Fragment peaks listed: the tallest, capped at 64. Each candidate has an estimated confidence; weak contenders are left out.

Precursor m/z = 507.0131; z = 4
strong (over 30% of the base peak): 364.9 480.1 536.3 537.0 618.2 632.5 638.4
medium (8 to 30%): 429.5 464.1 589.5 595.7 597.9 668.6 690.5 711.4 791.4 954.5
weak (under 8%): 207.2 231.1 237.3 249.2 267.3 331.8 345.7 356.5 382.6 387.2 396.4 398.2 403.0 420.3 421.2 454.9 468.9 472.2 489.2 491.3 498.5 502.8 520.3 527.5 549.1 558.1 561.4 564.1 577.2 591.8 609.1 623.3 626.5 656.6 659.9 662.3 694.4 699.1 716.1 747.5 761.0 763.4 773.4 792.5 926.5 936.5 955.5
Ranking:
1) LQRYETYITEPNWRR - very strong
Modifications: none
Molecular formula: C91H137N27O26
Calculated mass: 2024.0228 Da
Precursor error: +0.2 ppm
Explained intensity: 62%
Bond coverage: 10 of 14
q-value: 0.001
Organism: Caenorhabditis elegans
Residues the ladder does not order: P11-R15
Fragment annotation: 364.9 = y5²⁺, 398.2 = b3, 429.5 = y6²⁺, 480.1 = y7²⁺, 536.3 = y8²⁺, 561.4 = b4, 589.5 = y13-H2O³⁺, 595.7 = y13³⁺, 618.2 = y9²⁺, 638.4 = y14³⁺, 668.6 = y10²⁺, 690.5 = b5, 711.4 = y5-NH3, 773.4 = b6-H2O, 791.4 = b6, 792.5 = b6+i, 954.5 = b7, 955.5 = b7+i

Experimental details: The analysed material came from Caenorhabditis elegans. The sample: strain: N2; genotype: wild type; material: whole worms; time: young adult; extract: amyloid enrichment (water-recovered, NaCl-precipitated insoluble fraction). The proteins had been digested by trypsin. Spectra were acquired by HCD fragmentation; the instrument was Orbitrap Fusion Lumos. Fragment m/z values are accurate only to about 0.5.